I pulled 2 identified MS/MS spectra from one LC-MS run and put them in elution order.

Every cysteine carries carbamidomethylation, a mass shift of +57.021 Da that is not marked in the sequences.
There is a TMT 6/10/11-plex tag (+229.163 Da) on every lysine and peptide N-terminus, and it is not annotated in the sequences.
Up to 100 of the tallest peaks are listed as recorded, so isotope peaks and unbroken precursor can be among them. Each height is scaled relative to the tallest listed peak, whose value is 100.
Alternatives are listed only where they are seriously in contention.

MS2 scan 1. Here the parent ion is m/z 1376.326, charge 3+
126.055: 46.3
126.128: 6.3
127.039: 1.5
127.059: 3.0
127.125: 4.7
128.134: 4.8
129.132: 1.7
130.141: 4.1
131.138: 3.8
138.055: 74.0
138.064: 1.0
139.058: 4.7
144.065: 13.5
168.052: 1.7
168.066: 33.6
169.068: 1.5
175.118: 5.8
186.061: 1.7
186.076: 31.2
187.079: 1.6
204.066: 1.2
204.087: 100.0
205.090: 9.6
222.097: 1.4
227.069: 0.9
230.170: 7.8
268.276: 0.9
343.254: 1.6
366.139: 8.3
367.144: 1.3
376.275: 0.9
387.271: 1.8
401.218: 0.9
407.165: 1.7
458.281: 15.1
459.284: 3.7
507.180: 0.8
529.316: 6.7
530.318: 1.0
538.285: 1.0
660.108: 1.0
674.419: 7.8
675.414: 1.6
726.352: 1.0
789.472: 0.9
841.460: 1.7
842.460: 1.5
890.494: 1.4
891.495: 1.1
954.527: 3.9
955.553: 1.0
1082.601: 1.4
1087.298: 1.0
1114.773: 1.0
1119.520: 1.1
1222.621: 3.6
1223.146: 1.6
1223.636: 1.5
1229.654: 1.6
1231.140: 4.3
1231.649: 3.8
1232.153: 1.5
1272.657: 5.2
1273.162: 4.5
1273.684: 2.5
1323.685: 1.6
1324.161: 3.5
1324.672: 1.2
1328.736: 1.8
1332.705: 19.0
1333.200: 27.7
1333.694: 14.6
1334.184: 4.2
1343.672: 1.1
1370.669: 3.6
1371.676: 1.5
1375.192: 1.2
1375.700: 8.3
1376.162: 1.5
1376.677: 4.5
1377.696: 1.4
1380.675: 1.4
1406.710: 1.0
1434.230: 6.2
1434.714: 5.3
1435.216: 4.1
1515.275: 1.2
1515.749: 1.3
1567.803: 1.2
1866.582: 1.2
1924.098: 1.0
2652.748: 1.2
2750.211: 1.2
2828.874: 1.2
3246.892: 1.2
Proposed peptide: LDAPTNLQFVNETDSTVLVR, glycosylated (about 1664 Da of glycan, composition uncertain), taking the precursor as the M+2 isotope peak
Probability: 90%
Fragment matches: 126.13 = reporter ion, 127.13 = reporter ion, 128.13 = reporter ion, 129.13 = reporter ion, 130.14 = reporter ion, 131.14 = reporter ion, 138.06 = HexNAc fragment, 139.06 = HexNAc fragment M+1, 144.07 = HexNAc fragment, 168.07 = HexNAc-2H2O, 169.07 = HexNAc-2H2O M+1, 175.12 = y1, 186.08 = HexNAc-H2O, 187.08 = HexNAc-H2O M+1, 204.09 = HexNAc, 205.09 = HexNAc M+1, 230.17 = intact tag, 343.25 = b1, 366.14 = HexHexNAc, 367.14 = HexHexNAc M+1, 387.27 = y3, 458.28 = b2, 459.28 = b2 M+1, 529.32 = b3, 530.32 = b3 M+1, 674.42 = y6, 841.46 = b6, 842.46 = b6 M+1, 890.49 = y8, 891.50 = y8 M+1, 1082.60 = b8, 1229.65 = b9, 1328.74 = b10, 1332.71 = Y1++, 1333.20 = Y1++ M+1, 1333.69 = Y1++ M+2, 1434.23 = Y2++, 1515.28 = Y3++

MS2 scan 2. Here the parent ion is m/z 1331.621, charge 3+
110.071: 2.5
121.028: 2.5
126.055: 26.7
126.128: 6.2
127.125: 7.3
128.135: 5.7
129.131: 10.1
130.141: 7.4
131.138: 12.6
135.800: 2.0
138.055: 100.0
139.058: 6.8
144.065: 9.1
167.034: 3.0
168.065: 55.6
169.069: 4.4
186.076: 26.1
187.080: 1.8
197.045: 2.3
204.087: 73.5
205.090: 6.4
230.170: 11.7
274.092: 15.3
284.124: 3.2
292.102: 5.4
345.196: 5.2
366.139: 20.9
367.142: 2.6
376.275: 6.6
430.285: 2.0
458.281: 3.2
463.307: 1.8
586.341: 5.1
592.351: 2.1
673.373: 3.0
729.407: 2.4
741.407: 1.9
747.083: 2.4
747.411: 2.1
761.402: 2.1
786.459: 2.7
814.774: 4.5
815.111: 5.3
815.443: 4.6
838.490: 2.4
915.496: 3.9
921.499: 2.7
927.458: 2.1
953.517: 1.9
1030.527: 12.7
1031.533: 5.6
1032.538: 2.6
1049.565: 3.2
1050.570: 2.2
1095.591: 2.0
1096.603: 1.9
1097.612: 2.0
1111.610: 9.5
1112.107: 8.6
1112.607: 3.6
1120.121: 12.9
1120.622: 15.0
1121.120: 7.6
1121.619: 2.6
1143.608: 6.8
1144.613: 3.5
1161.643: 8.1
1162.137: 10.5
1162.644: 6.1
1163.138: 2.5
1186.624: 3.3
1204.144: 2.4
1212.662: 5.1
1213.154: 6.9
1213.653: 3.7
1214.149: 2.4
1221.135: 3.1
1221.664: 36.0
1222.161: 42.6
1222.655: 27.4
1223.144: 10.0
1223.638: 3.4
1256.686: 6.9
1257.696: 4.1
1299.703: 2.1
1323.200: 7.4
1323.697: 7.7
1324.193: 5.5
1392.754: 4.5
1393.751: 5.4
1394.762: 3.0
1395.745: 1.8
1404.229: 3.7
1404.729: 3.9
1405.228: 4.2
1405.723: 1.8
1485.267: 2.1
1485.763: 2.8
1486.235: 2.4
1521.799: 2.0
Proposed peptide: DLQSLEDILHQVEN[Glycan:HexNAc4Hex4NeuAc1]K picked at isotope +2
Probability: 90%
Molecular formula: C159[13C]8H274N28[15N]2O80; Source protein: Fibrinogen gamma chain (FGG, P02679); Position in protein: 65-79; Species: Homo sapiens; Order taken from the database: V12-N14
Fragment matches: 110.07 = Imm-H, 126.13 = reporter ion, 127.13 = reporter ion, 128.14 = reporter ion, 129.13 = reporter ion, 130.14 = reporter ion, 131.14 = reporter ion, 138.06 = HexNAc fragment, 139.06 = HexNAc fragment M+1, 144.07 = HexNAc fragment, 168.07 = HexNAc-2H2O, 169.07 = HexNAc-2H2O M+1, 186.08 = HexNAc-H2O, 187.08 = HexNAc-H2O M+1, 204.09 = HexNAc, 205.09 = HexNAc M+1, 230.17 = intact tag, 274.09 = NeuAc-H2O, 292.10 = NeuAc, 345.20 = b1, 366.14 = HexHexNAc, 367.14 = HexHexNAc M+1, 376.28 = y1, 430.29 = a2, 458.28 = b2, 586.34 = b3, 673.37 = b4, 747.08 = Y0+++, 747.41 = Y0+++ M+1, 761.40 = b11++, 786.46 = b5, 814.77 = Y1+++, 815.11 = Y1+++ M+1, 815.44 = Y1+++ M+2, 915.50 = b6, 1030.53 = b7, 1031.53 = b7 M+1, 1032.54 = b7 M+2, 1120.12 = Y0++, 1120.62 = Y0++ M+1, 1121.12 = Y0++ M+2, 1121.62 = Y0++ M+3, 1143.61 = b8, 1144.61 = b8 M+1, 1221.66 = Y1++, 1222.16 = Y1++ M+1, 1222.66 = Y1++ M+2, 1256.69 = b9, 1257.70 = b9 M+1, 1323.20 = Y2++, 1323.70 = Y2++ M+1, 1324.19 = Y2++ M+2, 1393.75 = b10, 1394.76 = b10 M+1, 1404.23 = Y3++, 1404.73 = Y3++ M+1, 1405.23 = Y3++ M+2, 1405.72 = Y3++ M+3, 1485.27 = Y4++, 1485.76 = Y4++ M+1, 1521.80 = b11

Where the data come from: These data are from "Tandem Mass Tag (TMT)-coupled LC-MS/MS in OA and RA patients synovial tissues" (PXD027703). Species: Homo sapiens. Sample details: run type: fraction series; material: synovial tissue; mixed groups: rheumatoid arthritis pools and osteoarthritis pools; extract: high pH reversed-phase peptide fraction. Protein digestion was performed with trypsin. Tandem mass spectra were obtained on Q Exactive by means of HCD fragmentation.